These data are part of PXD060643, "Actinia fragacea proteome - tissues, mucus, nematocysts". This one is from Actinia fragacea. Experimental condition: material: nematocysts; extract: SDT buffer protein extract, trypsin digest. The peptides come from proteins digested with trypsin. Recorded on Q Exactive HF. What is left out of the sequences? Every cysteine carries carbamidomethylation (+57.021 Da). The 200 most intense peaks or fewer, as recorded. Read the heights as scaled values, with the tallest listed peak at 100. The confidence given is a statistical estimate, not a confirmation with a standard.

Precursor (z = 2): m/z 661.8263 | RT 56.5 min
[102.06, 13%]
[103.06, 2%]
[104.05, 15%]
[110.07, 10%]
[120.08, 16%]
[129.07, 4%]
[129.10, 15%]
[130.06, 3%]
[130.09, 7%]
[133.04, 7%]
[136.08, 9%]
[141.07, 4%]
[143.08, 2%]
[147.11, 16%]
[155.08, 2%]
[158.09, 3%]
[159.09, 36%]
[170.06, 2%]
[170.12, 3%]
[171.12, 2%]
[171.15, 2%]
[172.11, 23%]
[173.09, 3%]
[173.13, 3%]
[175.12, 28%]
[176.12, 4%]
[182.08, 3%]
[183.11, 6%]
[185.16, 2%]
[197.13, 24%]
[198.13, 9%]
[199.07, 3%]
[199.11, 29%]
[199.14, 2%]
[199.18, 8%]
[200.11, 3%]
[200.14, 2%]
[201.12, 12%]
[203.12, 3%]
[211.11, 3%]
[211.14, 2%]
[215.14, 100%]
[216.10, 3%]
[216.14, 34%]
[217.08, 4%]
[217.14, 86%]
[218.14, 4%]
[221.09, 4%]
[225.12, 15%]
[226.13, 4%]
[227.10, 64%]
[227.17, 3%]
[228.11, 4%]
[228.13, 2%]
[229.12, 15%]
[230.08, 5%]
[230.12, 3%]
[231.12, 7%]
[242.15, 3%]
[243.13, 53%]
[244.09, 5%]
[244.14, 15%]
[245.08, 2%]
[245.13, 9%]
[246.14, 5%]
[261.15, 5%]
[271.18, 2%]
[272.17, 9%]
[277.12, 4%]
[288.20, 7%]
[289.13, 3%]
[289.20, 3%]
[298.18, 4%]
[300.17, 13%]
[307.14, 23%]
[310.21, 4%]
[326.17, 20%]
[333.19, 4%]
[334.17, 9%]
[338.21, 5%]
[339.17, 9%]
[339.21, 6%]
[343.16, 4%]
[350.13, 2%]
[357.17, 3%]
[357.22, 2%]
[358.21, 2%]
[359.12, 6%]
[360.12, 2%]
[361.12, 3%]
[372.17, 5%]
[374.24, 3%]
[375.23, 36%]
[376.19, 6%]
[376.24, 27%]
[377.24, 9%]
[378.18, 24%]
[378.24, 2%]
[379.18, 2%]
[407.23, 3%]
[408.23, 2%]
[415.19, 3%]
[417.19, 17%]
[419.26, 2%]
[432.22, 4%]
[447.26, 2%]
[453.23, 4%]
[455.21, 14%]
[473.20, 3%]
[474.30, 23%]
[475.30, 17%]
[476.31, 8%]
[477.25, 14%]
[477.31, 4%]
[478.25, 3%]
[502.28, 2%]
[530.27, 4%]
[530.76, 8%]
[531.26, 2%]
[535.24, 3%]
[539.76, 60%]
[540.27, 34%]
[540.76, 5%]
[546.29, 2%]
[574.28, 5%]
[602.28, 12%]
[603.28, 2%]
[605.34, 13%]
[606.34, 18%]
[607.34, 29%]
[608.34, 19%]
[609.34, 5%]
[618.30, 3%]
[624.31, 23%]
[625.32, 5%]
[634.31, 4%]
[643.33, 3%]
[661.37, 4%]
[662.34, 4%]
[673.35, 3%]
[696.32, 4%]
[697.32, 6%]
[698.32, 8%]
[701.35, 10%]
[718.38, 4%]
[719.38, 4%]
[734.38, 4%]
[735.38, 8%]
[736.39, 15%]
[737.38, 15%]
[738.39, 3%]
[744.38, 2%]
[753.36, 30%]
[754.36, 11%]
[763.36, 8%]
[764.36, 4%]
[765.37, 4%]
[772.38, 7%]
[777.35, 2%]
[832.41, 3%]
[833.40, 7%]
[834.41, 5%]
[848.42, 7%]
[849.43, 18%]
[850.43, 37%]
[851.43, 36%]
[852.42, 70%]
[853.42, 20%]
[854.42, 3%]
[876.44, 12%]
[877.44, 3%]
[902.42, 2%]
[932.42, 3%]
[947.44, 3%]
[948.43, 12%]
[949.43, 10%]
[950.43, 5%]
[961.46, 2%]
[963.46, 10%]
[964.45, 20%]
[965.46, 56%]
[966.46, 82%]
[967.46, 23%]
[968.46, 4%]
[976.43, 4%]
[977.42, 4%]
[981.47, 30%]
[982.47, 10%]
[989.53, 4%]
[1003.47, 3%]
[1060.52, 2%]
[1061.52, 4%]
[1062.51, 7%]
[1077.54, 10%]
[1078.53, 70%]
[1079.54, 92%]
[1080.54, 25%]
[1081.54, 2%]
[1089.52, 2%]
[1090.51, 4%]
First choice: MLPEVEFVACK, probability 0.99
PTMs: only the fixed ones; Formula: C59H95N13O17S2; Bond coverage: 9 of 10; From protein: Uncharacterized methyltransferase-like C25B8.10 isoform X1 (LOC116290376, A0A6P8H9Y5); Position in protein: 119-129; Order not fixed by the main ion series: M1-L2
Annotation: 102.06 imm(E), 103.06 imm(E) 13C, 104.05 imm(M), 120.08 imm(F), 129.10 y1-H2O, 130.09 y1-NH3, 133.04 imm(C(cam)), 147.11 y1, 217.14 a2, 218.14 a2 13C, 245.13 b2, 289.13 y2-H2O, 307.14 y2, 326.17 int(PEV), 376.19 int(VEF), 378.18 y3, 379.18 y3 13C, 455.21 int(PEVE), 477.25 y4, 478.25 y4 13C, 530.76 y9-H2O(2+), 531.26 y9-H2O(2+) 13C, 539.76 y9(2+), 540.27 y9(2+) 13C, 540.76 y9(2+) 13C2, 602.28 int(PEVEF), 603.28 int(PEVEF) 13C, 624.31 y5, 625.32 y5 13C, 701.35 int(PEVEFV), 753.36 y6, 754.36 y6 13C, 852.42 y7, 853.42 y7 13C, 963.46 y8-H2O, 981.47 y8, 982.47 y8 13C, 1060.52 y9-H2O, 1078.53 y9, 1079.54 y9 13C, 1080.54 y9 13C2, 1081.54 y9 13C3